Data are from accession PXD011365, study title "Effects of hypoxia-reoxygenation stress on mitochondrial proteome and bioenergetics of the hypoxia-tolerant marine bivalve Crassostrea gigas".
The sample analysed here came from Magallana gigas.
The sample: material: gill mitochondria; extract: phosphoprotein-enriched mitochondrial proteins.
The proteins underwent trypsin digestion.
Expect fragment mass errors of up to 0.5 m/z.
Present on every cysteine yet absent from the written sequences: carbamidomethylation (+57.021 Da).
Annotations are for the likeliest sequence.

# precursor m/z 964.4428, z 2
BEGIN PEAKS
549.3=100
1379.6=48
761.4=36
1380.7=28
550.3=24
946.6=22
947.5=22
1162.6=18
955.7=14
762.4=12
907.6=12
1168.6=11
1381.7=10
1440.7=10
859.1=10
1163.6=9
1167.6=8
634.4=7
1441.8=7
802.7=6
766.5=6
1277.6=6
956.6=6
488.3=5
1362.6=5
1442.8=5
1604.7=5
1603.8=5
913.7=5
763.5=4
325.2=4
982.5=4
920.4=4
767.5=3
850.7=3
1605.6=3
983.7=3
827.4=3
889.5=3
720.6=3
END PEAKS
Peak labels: 549.3 y4, 761.4 y6, 889.5 y7, 946.6 y8, 1162.6 y10, 1277.6 y11, 1440.7 y12, 1603.8 y13, 802.7 y13++, 859.1 y14++, 907.6 y15++, 325.2 b3, 488.3 b4, 766.5 b6, 982.5 b8, 1167.6 b10, 1379.6 b12, 634.4 b5-NH3, 1362.6 b12-NH3, 955.7 parent-H2O++, 550.3 y4 13C, 762.4 y6 13C, 767.5 b6 13C, 1163.6 y10 13C, 1380.7 b12 13C, 1441.8 y12 13C, 1604.7 y13 13C
Rank 1: NPLYYDSEGKPDPNYR
Reliability: 99%
Also possible: none close
Mods: none
Chemical formula: C86H122N22O29
Mass error: -1.9 ppm
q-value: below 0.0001
Observed mass: 1926.871 Da
Stretches of unproven order: S7-E8, P11-D12, P13-R16